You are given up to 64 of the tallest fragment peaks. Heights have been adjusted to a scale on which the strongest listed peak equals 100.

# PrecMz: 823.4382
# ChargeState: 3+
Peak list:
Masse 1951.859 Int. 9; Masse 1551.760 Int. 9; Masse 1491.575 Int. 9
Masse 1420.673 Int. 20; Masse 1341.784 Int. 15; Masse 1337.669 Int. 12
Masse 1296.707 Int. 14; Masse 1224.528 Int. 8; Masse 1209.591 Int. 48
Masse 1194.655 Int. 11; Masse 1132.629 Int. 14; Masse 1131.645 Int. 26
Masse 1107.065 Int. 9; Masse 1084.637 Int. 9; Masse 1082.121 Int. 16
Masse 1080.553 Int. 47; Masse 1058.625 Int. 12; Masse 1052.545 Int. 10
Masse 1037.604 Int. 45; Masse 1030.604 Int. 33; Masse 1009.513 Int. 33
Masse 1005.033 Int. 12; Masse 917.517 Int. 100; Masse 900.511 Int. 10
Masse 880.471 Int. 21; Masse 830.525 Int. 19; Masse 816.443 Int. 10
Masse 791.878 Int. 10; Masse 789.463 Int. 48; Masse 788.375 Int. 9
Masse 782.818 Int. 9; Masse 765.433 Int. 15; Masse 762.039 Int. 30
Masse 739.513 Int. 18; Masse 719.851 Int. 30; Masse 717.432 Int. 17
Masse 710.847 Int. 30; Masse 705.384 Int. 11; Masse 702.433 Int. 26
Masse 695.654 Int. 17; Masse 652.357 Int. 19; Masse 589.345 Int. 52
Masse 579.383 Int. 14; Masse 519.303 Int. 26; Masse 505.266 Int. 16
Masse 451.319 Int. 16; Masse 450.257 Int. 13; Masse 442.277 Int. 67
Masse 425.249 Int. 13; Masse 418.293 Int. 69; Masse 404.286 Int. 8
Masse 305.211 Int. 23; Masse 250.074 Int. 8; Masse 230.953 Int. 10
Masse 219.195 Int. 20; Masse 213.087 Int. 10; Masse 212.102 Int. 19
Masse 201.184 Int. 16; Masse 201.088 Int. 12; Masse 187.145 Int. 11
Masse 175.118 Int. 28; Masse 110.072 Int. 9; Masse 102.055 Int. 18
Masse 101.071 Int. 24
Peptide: [+304.2054]-ISM[+15.9949]LDEAEQTIQSLFPGIR
Estimated probability: 99%
Formula: C101[13C]7H178N27[15N]O35S; Monoisotopic mass: 2467.2935 Da; Explained intensity: 57%; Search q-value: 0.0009; Source protein: Transcription-repair coupling factor (PHATRDRAFT_30585, B7GBS8); Protein's organism: Phaeodactylum tricornutum
Interpreted peaks: imm Q = 101.071, imm E = 102.055, y1 = 175.118, internal EA = 201.088, intact tag = 305.211, b1 = 418.293, y4-NH3 = 425.249, y4 = 442.277, y8-H2O^2+ = 450.257, y5 = 589.345, b3 = 652.357, y6 = 702.433, b4 = 765.433, y7 = 789.463, b5 = 880.471, y8-NH3 = 900.511, y8 = 917.517, b6 = 1009.513, y9 = 1030.604, b7 = 1080.553, y10 = 1131.645, b8 = 1209.591, b9 = 1337.669, b10-H2O = 1420.673, b11 = 1551.760

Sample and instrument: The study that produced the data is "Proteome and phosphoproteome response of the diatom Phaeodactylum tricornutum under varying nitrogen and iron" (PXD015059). This sample is of Phaeodactylum tricornutum origin. The sample was digested using trypsin. MS/MS acquired on LTQ Orbitrap Velos.